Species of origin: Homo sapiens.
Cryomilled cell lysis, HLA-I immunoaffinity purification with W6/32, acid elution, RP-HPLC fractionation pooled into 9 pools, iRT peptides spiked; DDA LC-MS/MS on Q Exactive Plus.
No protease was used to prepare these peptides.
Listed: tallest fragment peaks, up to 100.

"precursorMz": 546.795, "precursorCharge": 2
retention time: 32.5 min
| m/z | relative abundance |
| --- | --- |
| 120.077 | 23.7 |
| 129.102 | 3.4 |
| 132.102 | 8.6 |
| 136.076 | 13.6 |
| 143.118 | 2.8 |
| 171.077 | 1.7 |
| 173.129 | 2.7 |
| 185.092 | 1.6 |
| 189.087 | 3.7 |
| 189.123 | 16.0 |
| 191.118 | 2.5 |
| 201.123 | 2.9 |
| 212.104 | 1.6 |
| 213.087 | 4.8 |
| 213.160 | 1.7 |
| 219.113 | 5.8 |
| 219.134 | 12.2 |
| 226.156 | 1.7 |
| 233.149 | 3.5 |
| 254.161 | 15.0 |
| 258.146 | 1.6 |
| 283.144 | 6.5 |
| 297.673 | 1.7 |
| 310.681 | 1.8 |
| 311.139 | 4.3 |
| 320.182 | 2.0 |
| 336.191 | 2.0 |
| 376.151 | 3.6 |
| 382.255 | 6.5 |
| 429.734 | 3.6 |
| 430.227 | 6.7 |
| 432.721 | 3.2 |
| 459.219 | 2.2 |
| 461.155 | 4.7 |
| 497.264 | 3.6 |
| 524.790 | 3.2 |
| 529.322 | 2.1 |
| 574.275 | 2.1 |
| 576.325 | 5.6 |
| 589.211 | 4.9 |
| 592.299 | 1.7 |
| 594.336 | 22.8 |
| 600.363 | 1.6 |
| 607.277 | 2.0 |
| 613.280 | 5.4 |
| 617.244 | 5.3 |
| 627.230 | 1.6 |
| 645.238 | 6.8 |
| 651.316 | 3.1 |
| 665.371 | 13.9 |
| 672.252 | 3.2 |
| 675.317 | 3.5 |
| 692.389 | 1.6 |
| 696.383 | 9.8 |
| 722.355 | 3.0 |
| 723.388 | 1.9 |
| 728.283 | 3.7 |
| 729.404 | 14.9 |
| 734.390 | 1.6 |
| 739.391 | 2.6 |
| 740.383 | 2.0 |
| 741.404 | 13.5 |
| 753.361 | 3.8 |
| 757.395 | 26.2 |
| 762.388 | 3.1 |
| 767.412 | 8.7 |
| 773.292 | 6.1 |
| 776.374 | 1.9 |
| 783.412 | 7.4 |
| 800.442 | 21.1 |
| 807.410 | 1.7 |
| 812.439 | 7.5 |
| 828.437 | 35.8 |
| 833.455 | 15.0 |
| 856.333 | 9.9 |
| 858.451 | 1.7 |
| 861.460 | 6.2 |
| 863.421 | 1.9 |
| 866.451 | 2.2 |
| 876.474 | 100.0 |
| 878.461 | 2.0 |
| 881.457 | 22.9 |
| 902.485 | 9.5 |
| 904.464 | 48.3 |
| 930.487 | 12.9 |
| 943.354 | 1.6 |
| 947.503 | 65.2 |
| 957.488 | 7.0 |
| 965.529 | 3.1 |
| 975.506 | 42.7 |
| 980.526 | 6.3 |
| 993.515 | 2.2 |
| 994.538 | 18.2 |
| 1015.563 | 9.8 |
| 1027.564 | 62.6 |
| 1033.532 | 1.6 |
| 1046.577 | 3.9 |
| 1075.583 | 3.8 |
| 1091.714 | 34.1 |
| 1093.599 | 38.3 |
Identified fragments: 189.123 -> y2 +AV, 336.191 -> y3 +F, 254.161 -> b2 +RP, 382.255 -> b3 +K, 594.336 -> b5 +PD, 297.673 -> b5^2+, 757.395 -> b6 +Y, 904.464 -> b7 +F, 975.506 -> b8 +A, 576.325 -> b5-H2O, 739.391 -> b6-H2O, 740.383 -> b6-NH3, 957.488 -> b8-H2O, 729.404 -> a6, 876.474 -> a7, 947.503 -> a8, 376.151 -> internal-PDY, 136.076 -> imm(Y)
Ranked matches:
* RPKPDYFAV (confidence 0.99)
Modified residues: none
Molecular formula: C52H77N13O13
Explained intensity: 40%
Bonds covered: 6 of 8
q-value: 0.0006
Precursor neutral mass: 1091.575 Da
Order taken from the database: R1-P2, P4-D5